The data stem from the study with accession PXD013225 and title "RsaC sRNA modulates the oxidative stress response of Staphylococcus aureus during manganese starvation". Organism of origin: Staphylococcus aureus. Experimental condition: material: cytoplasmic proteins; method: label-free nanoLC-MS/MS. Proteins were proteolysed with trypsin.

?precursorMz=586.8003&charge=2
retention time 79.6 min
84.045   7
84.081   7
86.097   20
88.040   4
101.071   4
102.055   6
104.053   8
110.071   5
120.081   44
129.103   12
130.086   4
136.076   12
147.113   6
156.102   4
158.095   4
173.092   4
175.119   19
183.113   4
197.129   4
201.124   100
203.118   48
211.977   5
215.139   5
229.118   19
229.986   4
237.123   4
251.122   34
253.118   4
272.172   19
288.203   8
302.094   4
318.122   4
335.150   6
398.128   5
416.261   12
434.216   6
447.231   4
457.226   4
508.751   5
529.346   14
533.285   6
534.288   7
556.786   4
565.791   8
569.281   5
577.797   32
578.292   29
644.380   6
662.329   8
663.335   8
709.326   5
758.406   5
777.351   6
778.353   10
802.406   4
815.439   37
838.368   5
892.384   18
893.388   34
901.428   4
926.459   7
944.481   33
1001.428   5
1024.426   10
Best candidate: DIEGNDIQLR
Match probability: 99%
Also possible: none
Modifications: none
Calculated monoisotopic mass: 1171.5833 Da
Mass error: +2.3 ppm
Share of listed intensity explained: 44%
Bond coverage: 6 of 9
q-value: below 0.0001
Observed mass: 1171.586 Da
Interpreted peaks:
mz,ion
201.124,a2+
815.439,y7+
944.481,y8+
577.797,prec-H2O++
578.292,prec-NH3++
86.097,imm(L/I)
175.119,y1+
229.118,b2+
529.346,y4+
416.261,y3+
288.203,y2+
84.045,imm(E-H2O)
102.055,imm(E)
88.040,a1+
101.071,imm(Q)
158.095,y1-NH3+
Likely co-fragmented peptide: FMDDEVVC[+57.0215]R, 2+, precursor 585.75. Ions: y2+ 335.150, y3+ 434.216, y4+ 533.285, y5+ 662.329, y6+ 777.351, y7+ 892.384